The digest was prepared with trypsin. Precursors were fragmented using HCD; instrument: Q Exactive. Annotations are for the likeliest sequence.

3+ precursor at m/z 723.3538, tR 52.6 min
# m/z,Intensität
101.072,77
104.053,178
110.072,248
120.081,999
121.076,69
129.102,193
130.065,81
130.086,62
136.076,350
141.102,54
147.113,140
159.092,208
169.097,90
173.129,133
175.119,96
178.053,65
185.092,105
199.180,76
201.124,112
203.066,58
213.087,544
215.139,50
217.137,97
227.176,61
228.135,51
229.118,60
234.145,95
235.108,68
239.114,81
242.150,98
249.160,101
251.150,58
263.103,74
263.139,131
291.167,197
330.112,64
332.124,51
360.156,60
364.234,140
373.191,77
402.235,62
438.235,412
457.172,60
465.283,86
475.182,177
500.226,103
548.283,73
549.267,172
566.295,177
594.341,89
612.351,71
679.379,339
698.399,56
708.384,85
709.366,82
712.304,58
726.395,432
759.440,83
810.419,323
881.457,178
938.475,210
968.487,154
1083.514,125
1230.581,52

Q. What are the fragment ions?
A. immonium F 120.081, int. PD 213.087, b6 726.395, y4 438.235, y6 679.379, y7 810.419, immonium H 110.072, b8 938.475, y3 291.167, y1-H2O 129.102, immonium M 104.053, y8 881.457, int. PDFD 475.182, y5 566.295, y5-NH3 549.267, y9 968.487, b3 364.234, y1 147.113, y10 1083.514, int. PD-CO 185.092, int. HTFN 500.226, int. LQ 242.150, y2 234.145, b5-H2O 594.341, b4 465.283, b6-H2O 708.384, b6-NH3 709.366, int. HT 239.114, immonium Q 101.072, int. MLQ 373.191, a2 199.180, int. DF 263.103, y5-H2O 548.283, b5 612.351, int. DF-CO 235.108, y1-NH3 130.086, b2 227.176, int. PDF 360.156, int. LH 251.150, int. DS 203.066, a6 698.399, y11 1230.581

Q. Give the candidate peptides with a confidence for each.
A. LLHTFNPDFDSAMLQFGSK, probability 99%

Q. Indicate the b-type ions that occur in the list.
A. b2, b3, b4, b5, b6 and b8.